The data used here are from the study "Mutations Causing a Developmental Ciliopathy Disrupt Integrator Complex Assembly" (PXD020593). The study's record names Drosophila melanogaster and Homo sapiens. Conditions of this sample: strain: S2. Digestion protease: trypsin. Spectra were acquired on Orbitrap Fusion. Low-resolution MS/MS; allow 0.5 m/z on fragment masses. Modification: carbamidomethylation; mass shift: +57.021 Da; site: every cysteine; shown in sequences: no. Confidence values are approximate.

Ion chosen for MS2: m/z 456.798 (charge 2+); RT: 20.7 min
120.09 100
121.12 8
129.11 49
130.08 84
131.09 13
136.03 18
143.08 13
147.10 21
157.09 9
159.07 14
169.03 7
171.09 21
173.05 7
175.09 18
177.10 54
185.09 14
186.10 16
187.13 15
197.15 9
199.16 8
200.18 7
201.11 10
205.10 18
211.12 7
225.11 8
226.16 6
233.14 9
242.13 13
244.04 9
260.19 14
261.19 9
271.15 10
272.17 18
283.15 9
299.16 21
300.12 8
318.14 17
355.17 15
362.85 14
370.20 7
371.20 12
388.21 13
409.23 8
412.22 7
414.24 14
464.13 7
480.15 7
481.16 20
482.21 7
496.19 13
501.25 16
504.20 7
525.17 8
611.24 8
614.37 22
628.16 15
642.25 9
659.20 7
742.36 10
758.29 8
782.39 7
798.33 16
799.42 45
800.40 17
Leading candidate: IGQLLQIK
Confidence in the match: 0.99
Modified residues: none
Bond coverage: 7 of 7
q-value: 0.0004
Measured neutral mass: 911.581 Da
Order not fixed by the main ion series: none
Fragment matches:
- 129.11: y1-H2O
- 130.08: y1-NH3
- 143.08: a2
- 147.10: y1
- 171.09: b2
- 242.13: y2-H2O
- 260.19: y2
- 271.15: a3
- 299.16: b3
- 370.20: y3-H2O
- 371.20: y3-NH3
- 388.21: y3
- 412.22: b4
- 501.25: y4
- 525.17: b5
- 614.37: y5
- 742.36: y6
- 782.39: y7-NH3
- 799.42: y7
- 800.40: y7 isotope